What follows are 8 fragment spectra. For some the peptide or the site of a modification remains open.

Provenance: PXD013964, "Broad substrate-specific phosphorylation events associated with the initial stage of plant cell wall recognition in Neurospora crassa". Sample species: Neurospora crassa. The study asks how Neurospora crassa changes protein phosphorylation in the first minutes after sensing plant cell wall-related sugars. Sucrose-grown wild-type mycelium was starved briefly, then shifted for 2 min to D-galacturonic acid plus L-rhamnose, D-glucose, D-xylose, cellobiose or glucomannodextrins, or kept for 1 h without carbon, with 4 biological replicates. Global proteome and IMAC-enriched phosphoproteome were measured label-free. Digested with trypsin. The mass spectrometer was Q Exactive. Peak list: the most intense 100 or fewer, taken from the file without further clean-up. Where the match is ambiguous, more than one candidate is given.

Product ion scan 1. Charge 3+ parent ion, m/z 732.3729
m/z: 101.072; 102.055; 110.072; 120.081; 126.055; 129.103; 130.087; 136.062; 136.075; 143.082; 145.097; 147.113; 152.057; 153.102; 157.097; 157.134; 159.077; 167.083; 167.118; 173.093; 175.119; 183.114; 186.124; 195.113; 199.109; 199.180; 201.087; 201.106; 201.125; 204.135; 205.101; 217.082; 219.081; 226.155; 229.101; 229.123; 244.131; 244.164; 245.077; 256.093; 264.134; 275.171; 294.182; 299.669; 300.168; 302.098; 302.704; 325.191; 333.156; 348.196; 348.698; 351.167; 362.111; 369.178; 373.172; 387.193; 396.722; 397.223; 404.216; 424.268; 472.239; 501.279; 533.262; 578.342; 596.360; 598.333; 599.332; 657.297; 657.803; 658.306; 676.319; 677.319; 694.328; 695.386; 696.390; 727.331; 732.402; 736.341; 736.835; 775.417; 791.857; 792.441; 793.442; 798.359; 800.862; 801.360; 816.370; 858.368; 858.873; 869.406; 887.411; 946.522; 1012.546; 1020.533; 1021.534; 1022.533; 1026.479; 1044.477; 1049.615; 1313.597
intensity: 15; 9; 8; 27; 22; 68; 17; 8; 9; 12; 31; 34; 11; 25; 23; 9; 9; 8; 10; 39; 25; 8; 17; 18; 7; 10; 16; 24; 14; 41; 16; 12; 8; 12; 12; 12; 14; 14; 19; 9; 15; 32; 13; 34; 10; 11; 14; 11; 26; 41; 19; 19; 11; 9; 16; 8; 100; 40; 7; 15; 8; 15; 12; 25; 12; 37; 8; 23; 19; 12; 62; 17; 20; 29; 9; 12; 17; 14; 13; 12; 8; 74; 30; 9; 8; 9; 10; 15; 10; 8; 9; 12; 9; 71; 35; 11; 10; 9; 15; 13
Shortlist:
1) RVS(ph)VATPPSSIPMPPPPTGAR [0.85]
Mods: phosphorylation on S3 | Calculated mass: 2194.0970 Da | Protein: PH domain-containing protein (NCU07876, Q7SB17) | Residues the ladder does not order: R1-T6, P7-I11, P12-M13, P17-A20
Explained peaks:
120.08 b2-NH3²⁺
175.12 y1
299.67 y6²⁺
300.17 y6²⁺ 13C
348.20 y7²⁺
348.70 y7²⁺ 13C
369.18 int. PPSS
396.72 y8²⁺
397.22 y8²⁺ 13C
424.27 b4-H3PO4
501.28 y5
598.33 y6
599.33 y6 13C
676.32 b6-H2O
677.32 b6-H2O 13C
694.33 b6
695.39 y7
696.39 y7 13C
775.42 y8-NH3
792.44 y8
793.44 y8 13C
1020.53 y10
1021.53 y10 13C
1022.53 y10 13C2

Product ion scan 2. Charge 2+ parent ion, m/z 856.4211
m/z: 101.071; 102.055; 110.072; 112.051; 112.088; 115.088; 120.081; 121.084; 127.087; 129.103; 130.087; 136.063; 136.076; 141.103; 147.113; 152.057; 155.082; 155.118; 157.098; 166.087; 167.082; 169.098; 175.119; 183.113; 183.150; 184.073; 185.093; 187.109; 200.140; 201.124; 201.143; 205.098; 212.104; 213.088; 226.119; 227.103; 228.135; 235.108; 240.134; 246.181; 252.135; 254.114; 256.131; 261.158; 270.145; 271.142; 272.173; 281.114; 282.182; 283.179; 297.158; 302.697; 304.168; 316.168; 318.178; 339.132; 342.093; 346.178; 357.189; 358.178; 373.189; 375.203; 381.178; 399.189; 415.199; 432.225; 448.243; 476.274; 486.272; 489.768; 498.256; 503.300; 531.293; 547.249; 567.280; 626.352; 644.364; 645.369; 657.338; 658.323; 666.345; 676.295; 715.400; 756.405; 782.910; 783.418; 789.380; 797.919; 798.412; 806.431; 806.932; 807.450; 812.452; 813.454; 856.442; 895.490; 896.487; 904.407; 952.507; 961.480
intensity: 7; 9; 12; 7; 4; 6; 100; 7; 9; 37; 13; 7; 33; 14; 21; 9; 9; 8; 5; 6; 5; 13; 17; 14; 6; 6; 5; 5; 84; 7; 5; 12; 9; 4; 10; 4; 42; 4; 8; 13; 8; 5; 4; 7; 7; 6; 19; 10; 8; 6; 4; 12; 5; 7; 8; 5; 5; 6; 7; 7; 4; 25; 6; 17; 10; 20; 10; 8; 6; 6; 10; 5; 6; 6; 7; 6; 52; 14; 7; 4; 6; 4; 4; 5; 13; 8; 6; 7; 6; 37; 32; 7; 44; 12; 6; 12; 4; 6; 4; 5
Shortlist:
1) NLFGVSTT(ph)PAPATEVK [0.85]
2) NLFGVS(ph)TTPAPATEVK [0.05]
Localization is not certain.
Mods: phosphorylation on T8 | Calculated mass: 1710.8230 Da | Protein: RanBD1 domain-containing protein (NCU06644, Q1K6W4) | Residues the ladder does not order: N1-L2, S6-T8, P11-A12, T13-E14
Explained peaks for the first candidate:
102.06 imm(E)
120.08 imm(F)
121.08 imm(F) 13C
129.10 y1-H2O
130.09 y1-NH3
141.10 int. PA-CO
147.11 y1
157.10 int. GV
169.10 int. PA
187.11 int. VS
200.14 a2
201.14 a2 13C
205.10 int. FG
228.14 b2
240.13 int. APA
246.18 y2
252.14 int. PAT-H2O
261.16 int. LF
270.15 int. PAT
304.17 int. FGV
357.19 b3-H2O
358.18 b3-NH3
375.20 b3
399.19 int. PATE
415.20 b4-NH3
432.23 b4
476.27 y4
498.26 int. PATEV
503.30 a5
531.29 b5
567.28 int. PAPATE
626.35 y6-H2O
644.36 y6
645.37 y6 13C
715.40 y7
812.45 y8
813.45 y8 13C
895.49 y9-H3PO4
896.49 y9-H3PO4 13C

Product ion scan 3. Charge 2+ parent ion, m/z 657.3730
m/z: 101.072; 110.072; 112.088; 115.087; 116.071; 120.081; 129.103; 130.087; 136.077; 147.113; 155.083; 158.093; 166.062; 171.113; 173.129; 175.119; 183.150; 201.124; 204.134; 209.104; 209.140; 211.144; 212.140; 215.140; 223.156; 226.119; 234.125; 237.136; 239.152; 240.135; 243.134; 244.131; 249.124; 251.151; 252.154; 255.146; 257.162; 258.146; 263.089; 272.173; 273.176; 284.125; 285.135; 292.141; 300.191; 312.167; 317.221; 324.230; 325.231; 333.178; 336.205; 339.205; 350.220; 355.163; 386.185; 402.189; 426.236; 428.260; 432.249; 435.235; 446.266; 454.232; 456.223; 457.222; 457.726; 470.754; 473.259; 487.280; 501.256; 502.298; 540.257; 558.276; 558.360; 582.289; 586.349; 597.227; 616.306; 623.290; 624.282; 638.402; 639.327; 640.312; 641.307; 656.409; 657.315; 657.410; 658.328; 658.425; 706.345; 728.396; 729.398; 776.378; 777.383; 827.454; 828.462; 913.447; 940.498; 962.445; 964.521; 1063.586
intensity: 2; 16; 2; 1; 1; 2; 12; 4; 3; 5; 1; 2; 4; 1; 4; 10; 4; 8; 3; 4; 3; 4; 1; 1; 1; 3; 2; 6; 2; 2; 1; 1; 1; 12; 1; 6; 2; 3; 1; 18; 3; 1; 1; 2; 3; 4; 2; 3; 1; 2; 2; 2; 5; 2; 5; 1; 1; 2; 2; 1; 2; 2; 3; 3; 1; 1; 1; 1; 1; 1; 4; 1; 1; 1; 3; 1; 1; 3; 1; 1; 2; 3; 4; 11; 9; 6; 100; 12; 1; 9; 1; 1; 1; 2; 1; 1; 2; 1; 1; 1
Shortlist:
1) IHVHVPEGAVQK [0.99]
Mods: none | Calculated mass: 1312.7252 Da | Protein: Lon protease homolog, mitochondrial (pim1, Q7S8C4) | Residues the ladder does not order: I1-H2, P6-E7, V10-Q11
Explained peaks:
101.07 imm(Q)
110.07 imm(H)
129.10 y1-H2O
130.09 y1-NH3
147.11 y1
223.16 a2
251.15 b2
252.15 b2 13C
257.16 y2-H2O
258.15 y2-NH3
284.13 int. PEG
336.21 int. VHV
350.22 b3
355.16 int. PEGA
426.24 b8-H2O²⁺
435.24 b8²⁺
454.23 int. PEGAV
470.75 b9²⁺
473.26 int. HVHV
487.28 b4
502.30 y5
582.29 int. PEGAVQ
586.35 b5
728.40 y7
729.40 y7 13C
827.45 y8
828.46 y8 13C
940.50 b9
964.52 y9
1063.59 y10

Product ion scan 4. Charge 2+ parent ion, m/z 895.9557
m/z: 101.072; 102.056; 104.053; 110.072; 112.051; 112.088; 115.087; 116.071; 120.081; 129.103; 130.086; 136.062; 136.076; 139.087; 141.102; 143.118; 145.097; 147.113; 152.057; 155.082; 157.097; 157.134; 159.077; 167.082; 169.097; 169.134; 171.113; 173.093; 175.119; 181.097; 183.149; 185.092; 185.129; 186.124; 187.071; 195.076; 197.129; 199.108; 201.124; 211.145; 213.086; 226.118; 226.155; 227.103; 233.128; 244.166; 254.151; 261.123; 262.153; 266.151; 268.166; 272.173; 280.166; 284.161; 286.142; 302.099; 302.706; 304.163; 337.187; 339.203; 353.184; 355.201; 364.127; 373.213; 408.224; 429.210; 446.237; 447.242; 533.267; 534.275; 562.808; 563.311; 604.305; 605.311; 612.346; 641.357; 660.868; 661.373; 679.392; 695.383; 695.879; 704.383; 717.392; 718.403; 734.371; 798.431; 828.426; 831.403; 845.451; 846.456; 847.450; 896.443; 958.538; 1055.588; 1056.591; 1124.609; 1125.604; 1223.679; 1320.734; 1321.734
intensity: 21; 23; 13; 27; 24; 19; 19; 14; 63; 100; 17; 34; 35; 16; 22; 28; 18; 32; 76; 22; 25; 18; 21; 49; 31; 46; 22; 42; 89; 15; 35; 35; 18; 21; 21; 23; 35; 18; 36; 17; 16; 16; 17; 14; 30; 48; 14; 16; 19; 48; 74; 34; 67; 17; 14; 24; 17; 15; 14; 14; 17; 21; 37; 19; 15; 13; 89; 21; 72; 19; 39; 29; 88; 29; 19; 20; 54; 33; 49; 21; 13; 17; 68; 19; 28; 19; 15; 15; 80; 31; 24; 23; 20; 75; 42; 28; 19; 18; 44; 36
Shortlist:
1) ATLSPVS(ph)PIQIASPSSR [0.99]
Mods: phosphorylation on S7 | Calculated mass: 1789.8975 Da | Protein: Sterol 3-beta-glucosyltransferase (apg-12, Q7S1I0) | Residues the ladder does not order: A1-T2, L3-S4, P5-S7, P14-S15
Explained peaks:
101.07 imm(Q)
112.09 imm(R-NH3)
145.10 a2
155.08 b2-H2O
173.09 b2
175.12 y1
262.15 y2
266.15 int. SPV-H2O
268.17 b3-H2O
284.16 int. SPV
339.20 int. PIQ
355.20 b4-H2O
364.13 int. PVS(ph)
373.21 b4
429.21 y4-NH3
446.24 y4
447.24 y4 13C
533.27 y5
534.28 y5 13C
562.81 y11-H3PO4²⁺
563.31 y11-H3PO4²⁺ 13C
604.31 y6
605.31 y6 13C
612.35 y12-H3PO4²⁺
660.87 y13-H3PO4²⁺
661.37 y13-H3PO4²⁺ 13C
704.38 y14-H3PO4²⁺
717.39 y7
828.43 y8-NH3
845.45 y8
846.46 y8 13C
958.54 y9
1055.59 y10
1056.59 y10 13C
1124.61 y11-H3PO4
1125.60 y11-H3PO4 13C
1223.68 y12-H3PO4
1320.73 y13-H3PO4
1321.73 y13-H3PO4 13C

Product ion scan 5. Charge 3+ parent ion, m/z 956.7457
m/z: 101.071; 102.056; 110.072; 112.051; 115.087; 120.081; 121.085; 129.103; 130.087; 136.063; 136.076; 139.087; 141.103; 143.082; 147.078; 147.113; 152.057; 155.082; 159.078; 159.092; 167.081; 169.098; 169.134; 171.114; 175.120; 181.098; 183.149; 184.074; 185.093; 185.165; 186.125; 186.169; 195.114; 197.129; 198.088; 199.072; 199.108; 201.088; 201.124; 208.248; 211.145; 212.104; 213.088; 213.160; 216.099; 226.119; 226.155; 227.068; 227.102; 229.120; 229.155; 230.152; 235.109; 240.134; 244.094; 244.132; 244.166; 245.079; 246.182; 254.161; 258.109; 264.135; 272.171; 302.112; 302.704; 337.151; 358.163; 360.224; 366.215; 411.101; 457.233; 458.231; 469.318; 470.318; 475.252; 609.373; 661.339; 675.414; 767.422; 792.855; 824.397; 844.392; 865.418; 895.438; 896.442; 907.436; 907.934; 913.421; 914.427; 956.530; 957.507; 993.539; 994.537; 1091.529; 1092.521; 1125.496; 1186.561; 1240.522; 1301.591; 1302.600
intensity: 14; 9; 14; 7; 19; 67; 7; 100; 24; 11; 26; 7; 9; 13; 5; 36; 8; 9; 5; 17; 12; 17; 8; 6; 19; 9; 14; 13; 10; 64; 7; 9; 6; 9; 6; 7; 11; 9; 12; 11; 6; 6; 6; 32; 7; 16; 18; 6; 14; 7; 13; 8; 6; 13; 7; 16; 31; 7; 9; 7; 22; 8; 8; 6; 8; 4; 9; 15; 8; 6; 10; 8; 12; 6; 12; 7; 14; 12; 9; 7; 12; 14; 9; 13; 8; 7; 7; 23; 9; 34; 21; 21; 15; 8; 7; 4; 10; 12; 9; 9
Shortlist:
1) AADFPRADS(ph)PDDTKDYQAYWDNVK [0.99]
Mods: phosphorylation on S9 | Calculated mass: 2867.2076 Da | Protein: Phenylalanine--tRNA ligase alpha subunit (NCU05095, Q1K5N8) | Residues the ladder does not order: F4-D8, S9-K14, Y16-Q17
Explained peaks:
101.07 imm(Q)
115.09 a2
120.08 imm(F)
121.09 imm(F) 13C
129.10 y1-H2O
130.09 y1-NH3
136.08 imm(Y)
143.08 b2
147.11 y1
159.09 imm(W)
229.12 y4-H2O²⁺
229.16 y2-NH3
246.18 y2
258.11 b3
360.22 y3
457.23 y4-H2O
475.25 y4
661.34 y5
792.86 b15-H3PO4²⁺
824.40 y6
844.39 b8
895.44 y7
896.44 y7 13C
913.42 b9-H3PO4
914.43 b9-H3PO4 13C
1125.50 b11-H3PO4
1186.56 y9
1240.52 b12-H3PO4
1301.59 y10
1302.60 y10 13C

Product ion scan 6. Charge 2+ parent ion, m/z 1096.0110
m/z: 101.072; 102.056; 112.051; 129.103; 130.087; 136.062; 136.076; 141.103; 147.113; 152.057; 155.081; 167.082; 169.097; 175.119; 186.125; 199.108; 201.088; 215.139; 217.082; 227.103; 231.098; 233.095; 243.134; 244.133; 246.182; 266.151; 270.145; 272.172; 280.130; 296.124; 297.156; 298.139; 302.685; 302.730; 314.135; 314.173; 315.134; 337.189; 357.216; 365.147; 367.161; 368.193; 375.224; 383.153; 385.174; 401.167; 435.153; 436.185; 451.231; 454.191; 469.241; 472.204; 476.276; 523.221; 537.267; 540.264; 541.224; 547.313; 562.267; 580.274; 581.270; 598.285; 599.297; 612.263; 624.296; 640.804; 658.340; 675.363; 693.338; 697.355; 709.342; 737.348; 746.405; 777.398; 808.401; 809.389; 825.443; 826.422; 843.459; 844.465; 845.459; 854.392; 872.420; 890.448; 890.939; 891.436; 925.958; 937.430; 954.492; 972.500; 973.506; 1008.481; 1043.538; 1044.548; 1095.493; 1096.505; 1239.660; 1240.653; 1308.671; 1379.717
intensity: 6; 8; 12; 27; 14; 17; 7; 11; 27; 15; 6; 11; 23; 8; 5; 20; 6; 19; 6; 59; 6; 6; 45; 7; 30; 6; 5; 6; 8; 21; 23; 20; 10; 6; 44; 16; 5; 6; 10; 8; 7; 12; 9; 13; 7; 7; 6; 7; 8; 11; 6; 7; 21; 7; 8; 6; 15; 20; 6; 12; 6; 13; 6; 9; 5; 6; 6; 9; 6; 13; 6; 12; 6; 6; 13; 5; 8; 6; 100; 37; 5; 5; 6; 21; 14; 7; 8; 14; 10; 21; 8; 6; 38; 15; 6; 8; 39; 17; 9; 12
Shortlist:
1) LEAPESSAS(ph)PVAEPAQATEVK [0.85]
2) LEAPESS(ph)ASPVAEPAQATEVK [0.10]
Localization is not certain.
Mods: phosphorylation on S9 | Calculated mass: 2190.0093 Da | Protein: E3 ubiquitin-protein ligase TOM1-like (B11B22.010, Q9P4Z1) | Residues the ladder does not order: L1-E2, P4-E5, S6-S9, P10-V11
Explained peaks for the first candidate:
101.07 imm(Q)
102.06 imm(E)
129.10 y1-H2O
130.09 y1-NH3
141.10 int. AP-CO
147.11 y1
169.10 int. AP
199.11 int. PE-CO
201.09 int. EA
215.14 a2
217.08 int. ES
227.10 int. PE
231.10 int. TE
243.13 b2
246.18 y2
280.13 int. EAP-H2O
296.12 int. PES-H2O
297.16 int. PAQ
298.14 int. EAP
314.14 int. PES
314.17 b3
357.22 y3-H2O
368.19 int. PAQA
375.22 y3
385.17 int. APES
401.17 int. PESS
469.24 int. PAQAT
472.20 int. PESSA
476.28 y4
540.26 b5
547.31 y5
598.29 int. PAQATE
658.34 y6-NH3
675.36 y6
746.41 y7
777.40 y16-H3PO4²⁺
825.44 y8-H2O
843.46 y8
844.47 y8 13C
854.39 b9-H3PO4
890.45 y18-H3PO4²⁺
925.96 y19-H3PO4²⁺
954.49 y9-H2O
972.50 y9
973.51 y9 13C
1043.54 y10
1044.55 y10 13C
1239.66 y12
1240.65 y12 13C
1308.67 y13-H3PO4
1379.72 y14-H3PO4

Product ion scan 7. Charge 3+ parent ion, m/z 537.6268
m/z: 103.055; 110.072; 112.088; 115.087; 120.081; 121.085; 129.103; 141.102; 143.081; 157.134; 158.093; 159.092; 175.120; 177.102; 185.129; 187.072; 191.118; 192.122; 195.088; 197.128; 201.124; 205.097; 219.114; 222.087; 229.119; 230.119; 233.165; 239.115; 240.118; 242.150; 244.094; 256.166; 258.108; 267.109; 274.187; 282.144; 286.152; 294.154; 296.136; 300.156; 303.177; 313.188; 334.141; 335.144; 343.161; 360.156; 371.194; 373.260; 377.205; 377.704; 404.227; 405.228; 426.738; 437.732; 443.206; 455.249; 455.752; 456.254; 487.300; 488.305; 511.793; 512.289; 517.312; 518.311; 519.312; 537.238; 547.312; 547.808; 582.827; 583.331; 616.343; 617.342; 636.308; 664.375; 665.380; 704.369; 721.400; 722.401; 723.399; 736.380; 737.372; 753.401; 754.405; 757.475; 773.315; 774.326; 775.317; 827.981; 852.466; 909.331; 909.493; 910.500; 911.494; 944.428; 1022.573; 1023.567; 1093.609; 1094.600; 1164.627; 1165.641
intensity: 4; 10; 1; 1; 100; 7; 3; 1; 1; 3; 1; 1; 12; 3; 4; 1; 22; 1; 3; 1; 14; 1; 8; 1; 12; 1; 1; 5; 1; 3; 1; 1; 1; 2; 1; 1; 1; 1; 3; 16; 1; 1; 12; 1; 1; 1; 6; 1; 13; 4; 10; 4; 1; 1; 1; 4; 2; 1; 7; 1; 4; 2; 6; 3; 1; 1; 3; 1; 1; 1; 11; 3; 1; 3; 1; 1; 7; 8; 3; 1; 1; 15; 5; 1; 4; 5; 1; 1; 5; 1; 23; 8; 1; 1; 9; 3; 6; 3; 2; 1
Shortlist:
1) FADLAALGVHENVVR [0.99]
Mods: none | Calculated mass: 1609.8576 Da | Protein: ATP-dependent RNA helicase cyt-19, mitochondrial (cyt-19, Q1K8F7) | Residues the ladder does not order: F1-A2
Explained peaks:
110.07 imm(H)
112.09 imm(R-NH3)
115.09 int. AA-CO
120.08 imm(F)
121.09 imm(F) 13C
143.08 int. AA
157.13 int. LA-CO
158.09 y1-NH3
175.12 y1
185.13 int. LA
187.07 int. AD
191.12 a2
192.12 a2 13C
201.12 int. DL-CO
219.11 b2
229.12 int. DL
239.12 int. HE-CO
240.12 int. HE-CO 13C
242.15 int. ALG
244.09 int. EN
256.17 int. LAA
267.11 int. HE
274.19 y2
294.15 int. GVH
300.16 y5-NH3²⁺
313.19 int. NVV
334.14 b3
335.14 b3 13C
343.16 int. ENV
371.19 int. ADLA
373.26 y3
377.21 y6²⁺
377.70 y6²⁺ 13C
426.74 y7²⁺
455.25 y8²⁺
455.75 y8²⁺ 13C
456.25 y8²⁺ 13C2
487.30 y4
488.31 y4 13C
511.79 y9²⁺
547.31 y10²⁺
582.83 y11²⁺
583.33 y11²⁺ 13C
616.34 y5
617.34 y5 13C
736.38 y6-NH3
753.40 y6
754.41 y6 13C
852.47 y7
909.49 y8
910.50 y8 13C
1022.57 y9
1093.61 y10

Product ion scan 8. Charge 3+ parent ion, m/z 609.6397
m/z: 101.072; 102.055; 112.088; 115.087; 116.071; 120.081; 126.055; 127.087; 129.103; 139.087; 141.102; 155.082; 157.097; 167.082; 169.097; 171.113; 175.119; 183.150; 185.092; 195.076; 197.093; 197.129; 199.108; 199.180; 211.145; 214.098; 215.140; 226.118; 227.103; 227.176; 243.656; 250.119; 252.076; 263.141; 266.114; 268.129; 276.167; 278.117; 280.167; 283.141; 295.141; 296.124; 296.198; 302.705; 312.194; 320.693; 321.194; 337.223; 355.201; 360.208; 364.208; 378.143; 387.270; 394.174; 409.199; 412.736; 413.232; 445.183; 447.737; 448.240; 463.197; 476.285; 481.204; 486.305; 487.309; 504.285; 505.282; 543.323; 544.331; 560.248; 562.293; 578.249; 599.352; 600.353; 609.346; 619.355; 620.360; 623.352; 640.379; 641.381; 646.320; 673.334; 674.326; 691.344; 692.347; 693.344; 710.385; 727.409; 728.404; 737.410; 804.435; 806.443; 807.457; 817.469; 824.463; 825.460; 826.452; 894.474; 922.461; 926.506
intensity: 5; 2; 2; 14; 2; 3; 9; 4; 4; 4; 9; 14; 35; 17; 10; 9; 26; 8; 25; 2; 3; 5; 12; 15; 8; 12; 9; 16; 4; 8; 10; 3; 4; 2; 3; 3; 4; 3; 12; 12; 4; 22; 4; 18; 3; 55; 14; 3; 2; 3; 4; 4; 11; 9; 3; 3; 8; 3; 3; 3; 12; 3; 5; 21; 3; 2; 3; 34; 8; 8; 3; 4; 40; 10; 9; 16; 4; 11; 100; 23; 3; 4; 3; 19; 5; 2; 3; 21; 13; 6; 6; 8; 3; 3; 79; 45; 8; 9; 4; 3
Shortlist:
1) EGPQS(ph)PLLTPSPGPLTR [0.70]
2) EGPQSPLLT(ph)PSPGPLTR [0.25]
Localization is not certain.
Protein: UDP-glucose 6-dehydrogenase (NCU08228, Q7S3L5)
Explained peaks for the first candidate:
101.07 imm(Q)
102.06 a1
112.09 imm(R-NH3)
127.09 int. GP-CO
155.08 int. GP
157.10 int. PS-CO
167.08 int. PS-H2O
171.11 int. TP-CO
175.12 y1
183.15 int. PL-CO
185.09 int. PS
197.13 int. LT-H2O
199.11 int. TP
199.18 int. LL-CO
211.15 int. PL
215.14 int. LT
226.12 int. PQ
227.18 int. LL
243.66 y4²⁺
266.11 b3-H2O
276.17 y2
283.14 int. GPQ
312.19 int. LTP
320.69 y6²⁺
321.19 y6²⁺ 13C
355.20 y7-H2O²⁺
364.21 y7²⁺
378.14 int. S(ph)PL
394.17 b4-H2O
412.74 y8²⁺
481.20 b5-H3PO4
486.31 y4
487.31 y4 13C
543.32 y5
544.33 y5 13C
623.35 y6-NH3
640.38 y6
641.38 y6 13C
691.34 b7-H3PO4
692.35 b7-H3PO4 13C
693.34 b7-H3PO4 13C2
710.39 y7-NH3
727.41 y7
824.46 y8
825.46 y8 13C